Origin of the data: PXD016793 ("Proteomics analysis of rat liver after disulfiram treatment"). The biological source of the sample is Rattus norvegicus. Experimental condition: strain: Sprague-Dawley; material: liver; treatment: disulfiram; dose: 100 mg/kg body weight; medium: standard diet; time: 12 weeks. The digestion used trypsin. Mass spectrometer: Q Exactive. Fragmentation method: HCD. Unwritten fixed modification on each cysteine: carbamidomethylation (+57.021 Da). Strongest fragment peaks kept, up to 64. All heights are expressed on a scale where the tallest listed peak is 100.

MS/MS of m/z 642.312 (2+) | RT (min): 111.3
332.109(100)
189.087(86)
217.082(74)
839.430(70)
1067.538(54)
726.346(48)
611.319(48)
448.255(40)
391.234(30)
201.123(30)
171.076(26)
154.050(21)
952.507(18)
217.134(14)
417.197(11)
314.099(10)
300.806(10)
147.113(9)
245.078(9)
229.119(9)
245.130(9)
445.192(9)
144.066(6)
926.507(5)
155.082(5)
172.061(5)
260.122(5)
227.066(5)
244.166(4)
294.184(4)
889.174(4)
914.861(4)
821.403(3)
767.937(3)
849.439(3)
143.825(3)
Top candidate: SEDILDYGPFK
ID confidence: very strong, 99%
Also possible: n/a
Elemental formula: C59H86N12O20
Calculated mass: 1282.6081 Da
Intensity explained: 87%
Backbone bonds with an ion: 9 of 10
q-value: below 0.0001
Protein: Dolichyl-diphosphooligosaccharide--protein glycosyltransferase subunit 1 (Rpn1, P07153)
Protein positions: 192-202
Observed mass: 1282.609 Da
Order not shown by the fragments: S1-E2
Peak labels: [(147.113, "y1"), (294.184, "y2"), (391.234, "y3"), (448.255, "y4"), (611.319, "y5"), (726.346, "y6"), (839.430, "y7"), (952.507, "y8"), (1067.538, "y9"), (217.082, "b2"), (332.109, "b3"), (445.192, "b4"), (314.099, "b3-H2O"), (189.087, "a2"), (417.197, "a4"), (155.082, "int(GP)"), (201.123, "int(DI-CO)"), (217.134, "int(PF-CO)"), (227.066, "int(ED-H2O)"), (229.119, "int(DI)"), (245.078, "int(ED)"), (245.130, "int(PF)")]